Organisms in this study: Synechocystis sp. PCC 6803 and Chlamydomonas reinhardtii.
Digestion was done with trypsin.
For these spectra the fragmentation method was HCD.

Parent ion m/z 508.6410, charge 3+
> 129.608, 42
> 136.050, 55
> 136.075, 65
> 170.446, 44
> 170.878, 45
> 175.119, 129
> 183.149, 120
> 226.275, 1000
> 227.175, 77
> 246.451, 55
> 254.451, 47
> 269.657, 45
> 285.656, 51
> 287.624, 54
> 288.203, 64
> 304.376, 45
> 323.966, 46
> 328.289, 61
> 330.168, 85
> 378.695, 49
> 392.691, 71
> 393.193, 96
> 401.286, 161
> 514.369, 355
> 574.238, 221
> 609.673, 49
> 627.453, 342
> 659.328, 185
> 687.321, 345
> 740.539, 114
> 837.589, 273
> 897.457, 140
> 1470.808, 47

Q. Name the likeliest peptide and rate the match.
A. QREC(+57.02)LPLLLILR, 0.99

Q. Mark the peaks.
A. 175.119 y(1) | 227.175 LL internal | 287.624 b(4)(2+) | 288.203 y(2) | 392.691 b(6)(2+) | 401.286 y(3) | 514.369 y(4) | 574.238 b(4) | 627.453 y(5) | 659.328 a(5) | 687.321 b(5) | 740.539 y(6) | 837.589 y(7) | 897.457 b(7)

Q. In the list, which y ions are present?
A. y1, y2, y3, y4, y5, y6 and y7.